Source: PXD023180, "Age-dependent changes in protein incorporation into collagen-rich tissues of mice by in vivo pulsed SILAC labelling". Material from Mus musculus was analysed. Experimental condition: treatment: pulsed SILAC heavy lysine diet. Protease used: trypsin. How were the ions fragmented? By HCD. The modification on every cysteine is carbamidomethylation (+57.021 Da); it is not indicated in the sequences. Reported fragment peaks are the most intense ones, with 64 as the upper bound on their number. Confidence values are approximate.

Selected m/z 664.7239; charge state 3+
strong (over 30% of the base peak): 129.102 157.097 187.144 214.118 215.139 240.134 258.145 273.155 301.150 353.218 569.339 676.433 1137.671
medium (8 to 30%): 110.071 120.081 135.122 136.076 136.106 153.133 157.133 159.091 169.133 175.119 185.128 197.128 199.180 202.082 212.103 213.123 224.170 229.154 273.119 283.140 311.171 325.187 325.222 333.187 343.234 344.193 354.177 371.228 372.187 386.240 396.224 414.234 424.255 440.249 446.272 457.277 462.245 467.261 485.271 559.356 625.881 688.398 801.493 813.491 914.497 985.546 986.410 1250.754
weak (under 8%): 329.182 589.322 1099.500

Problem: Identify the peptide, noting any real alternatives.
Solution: GVTIASGGVLPNIHPELLAK[Label:13C(6)] (prob. 99%)

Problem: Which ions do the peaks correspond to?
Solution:
110.07  immonium H
129.10  a2
135.12  y1-H2O
136.11  y1-NH3
153.13  y1
157.10  b2
157.13  int(IA-CO)
185.13  int(IA)
187.14  int(TI-CO)
197.13  int(TI-H2O)
202.08  int(SGG)
212.10  int(PN)
214.12  int(GGV)
215.14  int(TI)
224.17  y2
240.13  b3-H2O
258.15  b3
273.12  int(ASGG)
301.15  int(SGGV)
325.19  int(LPN)
329.18  int(IASG)
343.23  a4
353.22  b4-H2O
371.23  b4
424.26  b5-H2O
462.25  int(PNIH)
569.34  y10 2+
625.88  y11 2+
676.43  y6
813.49  y7
1137.67  y10
1250.75  y11

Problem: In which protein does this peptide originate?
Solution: Core histone macro-H2A.1 (Macroh2a1, Q9QZQ8), residues 97 to 116.

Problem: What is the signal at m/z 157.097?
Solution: Ion: b2. m/z: 157.097. Corresponds to the first 2 residues (GV), charge 1+.

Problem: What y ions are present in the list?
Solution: y1, y2, y6, y7, y10 and y11.